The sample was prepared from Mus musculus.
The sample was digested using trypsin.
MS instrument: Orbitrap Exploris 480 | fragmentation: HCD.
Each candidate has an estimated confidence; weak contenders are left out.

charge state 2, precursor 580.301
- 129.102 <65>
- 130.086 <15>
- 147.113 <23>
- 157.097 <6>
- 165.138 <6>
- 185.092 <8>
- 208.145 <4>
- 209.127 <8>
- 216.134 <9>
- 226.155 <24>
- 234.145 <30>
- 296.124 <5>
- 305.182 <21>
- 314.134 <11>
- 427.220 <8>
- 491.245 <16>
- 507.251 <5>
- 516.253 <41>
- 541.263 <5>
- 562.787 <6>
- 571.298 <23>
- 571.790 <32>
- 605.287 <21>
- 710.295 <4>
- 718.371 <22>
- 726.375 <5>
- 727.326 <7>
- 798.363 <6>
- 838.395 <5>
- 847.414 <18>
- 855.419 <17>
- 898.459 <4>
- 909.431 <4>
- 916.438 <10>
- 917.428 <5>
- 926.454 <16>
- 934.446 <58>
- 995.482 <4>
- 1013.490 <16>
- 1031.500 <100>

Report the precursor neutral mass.
From (m/z − 1.00728) × 2 we get 1158.587 Da.

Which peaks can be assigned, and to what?
129.102 y1-H2O
130.086 y1-NH3
147.113 y1
157.097 internal PS-CO
185.092 internal PS
208.145 b2-H2O
209.127 b2-NH3
216.134 y2-H2O
226.155 b2
234.145 y2
296.124 internal PSE-H2O
305.182 y3
314.134 internal PSE
427.220 internal PSEL
491.245 y5
507.251 b10++
516.253 y10++
541.263 internal PSELN
571.298 precursor-H2O++
571.790 precursor-NH3++
605.287 y6
718.371 y7
726.375 b7
838.395 b8-NH3
847.414 y8
855.419 b8
898.459 a9
909.431 b9-NH3
916.438 y9-H2O
917.428 y9-NH3
926.454 b9
934.446 y9
995.482 b10-H2O
1013.490 b10
1031.500 y10

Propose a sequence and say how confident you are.
KPSELNGEASK - almost certain, 99%

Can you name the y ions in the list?
y1, y2, y3, y5, y6, y7, y8, y9 and y10.

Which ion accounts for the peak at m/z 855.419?
That peak, m/z 855.419, is b8: the first 8 residues (KPSELNGE), charge 1+.

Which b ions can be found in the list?
b2, b7, b8, b9 and b10.